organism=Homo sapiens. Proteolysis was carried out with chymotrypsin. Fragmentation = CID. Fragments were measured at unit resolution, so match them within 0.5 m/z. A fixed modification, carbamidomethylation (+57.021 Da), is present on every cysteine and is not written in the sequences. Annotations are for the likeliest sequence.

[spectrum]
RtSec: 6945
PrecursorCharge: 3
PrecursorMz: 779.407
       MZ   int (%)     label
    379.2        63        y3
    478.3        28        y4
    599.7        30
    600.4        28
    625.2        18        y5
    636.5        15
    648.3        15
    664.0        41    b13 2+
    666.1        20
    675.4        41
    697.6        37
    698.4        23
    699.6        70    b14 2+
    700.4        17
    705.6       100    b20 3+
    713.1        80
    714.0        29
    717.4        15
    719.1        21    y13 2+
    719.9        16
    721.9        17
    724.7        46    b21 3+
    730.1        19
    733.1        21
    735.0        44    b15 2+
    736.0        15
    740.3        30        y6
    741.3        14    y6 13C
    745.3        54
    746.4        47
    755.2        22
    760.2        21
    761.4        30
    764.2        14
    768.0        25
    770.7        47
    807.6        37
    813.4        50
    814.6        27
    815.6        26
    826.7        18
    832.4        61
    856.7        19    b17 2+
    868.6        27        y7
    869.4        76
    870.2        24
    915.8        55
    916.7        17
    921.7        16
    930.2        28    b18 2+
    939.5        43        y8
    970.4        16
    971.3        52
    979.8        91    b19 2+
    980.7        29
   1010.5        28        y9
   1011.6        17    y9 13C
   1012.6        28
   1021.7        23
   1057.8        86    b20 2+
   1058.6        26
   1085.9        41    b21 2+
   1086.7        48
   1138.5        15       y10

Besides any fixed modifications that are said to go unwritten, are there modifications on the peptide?
No, there is none to report.

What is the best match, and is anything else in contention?
KGSLVQASEANLQAAQDFVRGF [firm]

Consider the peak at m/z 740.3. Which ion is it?
The peak at m/z 740.3 is y6: the last 6 residues (DFVRGF), charge 1+.